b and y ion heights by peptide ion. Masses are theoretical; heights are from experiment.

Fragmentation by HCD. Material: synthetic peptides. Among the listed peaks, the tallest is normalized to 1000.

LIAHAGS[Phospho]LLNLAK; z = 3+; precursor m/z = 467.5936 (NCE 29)
147.113 ... 720 y1;
218.150 ... 540 y2;
227.175 ... 630 b2;
331.234 ... 300 y3;
435.271 ... 290 b4;
445.277 ... 1000 y4;
552.284 ... 580 y10++;
558.361 ... 450 y5;
587.803 ... 880 y11++;
644.345 ... 490 y12++;
966.502 ... 370 y9

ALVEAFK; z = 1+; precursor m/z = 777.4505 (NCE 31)
147.113 ... 380 y1;
185.128 ... 690 b2;
284.197 ... 570 b3;
294.181 ... 790 y2;
365.218 ... 1000 y3;
413.239 ... 740 b4;
484.277 ... 670 b5;
494.261 ... 830 y4;
593.329 ... 440 y5;
631.345 ... 180 b6

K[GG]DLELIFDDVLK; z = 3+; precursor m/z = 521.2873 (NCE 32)
147.113 ... 60 y1;
260.197 ... 110 y2;
300.653 ... 10 b4++;
358.172 ... 110 b2;
359.265 ... 50 y3;
368.697 ... 70 y6++;
425.239 ... 30 y7++;
471.256 ... 140 b3;
474.292 ... 110 y4;
589.319 ... 270 y5;
600.299 ... 330 b4;
713.383 ... 650 b5;
736.388 ... 1000 y6;
826.467 ... 100 b6;
849.472 ... 190 y7;
962.556 ... 50 y8

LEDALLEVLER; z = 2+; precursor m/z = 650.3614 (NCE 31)
175.119 ... 140 y1;
243.134 ... 440 b2;
304.162 ... 80 y2;
358.161 ... 370 b3;
417.246 ... 150 y3;
429.198 ... 360 b4;
516.314 ... 230 y4;
542.282 ... 170 b5;
645.357 ... 640 y5;
655.366 ... 30 b6;
758.441 ... 1000 y6;
784.409 ... 20 b7;
871.525 ... 500 y7;
883.477 ... 20 b8;
942.562 ... 210 y8;
1057.589 ... 840 y9;
1186.631 ... 130 y10

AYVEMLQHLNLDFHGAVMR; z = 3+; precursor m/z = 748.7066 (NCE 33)
175.119 ... 390 y1;
235.108 ... 1000 b2;
306.159 ... 40 y2;
334.176 ... 220 b3;
335.676 ... 310 y6++;
405.228 ... 50 y3;
409.211 ... 210 y7++;
463.219 ... 140 b4;
466.724 ... 30 y8++;
476.265 ... 50 y4;
533.286 ... 810 y5;
594.259 ... 40 b5;
636.830 ... 110 y11++;
670.345 ... 350 y6;
705.359 ... 520 y12++;
707.343 ... 30 b6;
817.414 ... 500 y7;
825.930 ... 140 y14++;
891.451 ... 260 y15++;
932.441 ... 430 y8;
955.972 ... 320 y16++;
972.461 ... 50 b8;
1005.506 ... 440 y17++;
1045.525 ... 170 y9;
1159.568 ... 540 y10;
1272.652 ... 360 y11;
1409.711 ... 130 y12

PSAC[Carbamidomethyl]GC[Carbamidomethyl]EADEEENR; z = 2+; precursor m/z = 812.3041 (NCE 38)
175.119 ... 350 y1;
185.092 ... 630 b2;
256.129 ... 440 b3;
289.162 ... 590 y2;
418.204 ... 340 y3;
473.181 ... 40 b5;
547.247 ... 410 y4;
576.217 ... 10 y9++;
633.212 ... 30 b6;
676.290 ... 1000 y5;
684.743 ... 30 y11++;
762.255 ... 30 b7;
791.317 ... 480 y6;
833.292 ... 20 b8;
862.354 ... 730 y7;
948.319 ... 40 b9;
991.396 ... 450 y8;
1151.427 ... 290 y9;
1208.448 ... 860 y10;
1368.479 ... 340 y11;
1439.516 ... 200 y12;
1526.548 ... 220 y13

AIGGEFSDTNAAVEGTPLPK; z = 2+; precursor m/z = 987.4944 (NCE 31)
147.113 ... 60 y1;
185.128 ... 150 b2;
242.150 ... 60 b3;
244.166 ... 1000 y2;
299.171 ... 60 b4;
357.250 ... 40 y3;
428.214 ... 130 b5;
454.302 ... 740 y4;
555.350 ... 100 y5;
612.372 ... 330 y6;
662.314 ... 20 b7;
741.414 ... 400 y7;
777.341 ... 30 b8;
840.483 ... 280 y8;
878.389 ... 20 b9;
911.520 ... 360 y9;
982.557 ... 230 y10;
992.432 ... 30 b10;
1063.469 ... 40 b11;
1096.600 ... 210 y11;
1134.506 ... 30 b12;
1197.647 ... 210 y12;
1312.674 ... 200 y13;
1399.706 ... 350 y14;
1546.775 ... 200 y15;
1675.817 ... 20 y16;
1732.839 ... 20 y17;
1789.860 ... 50 y18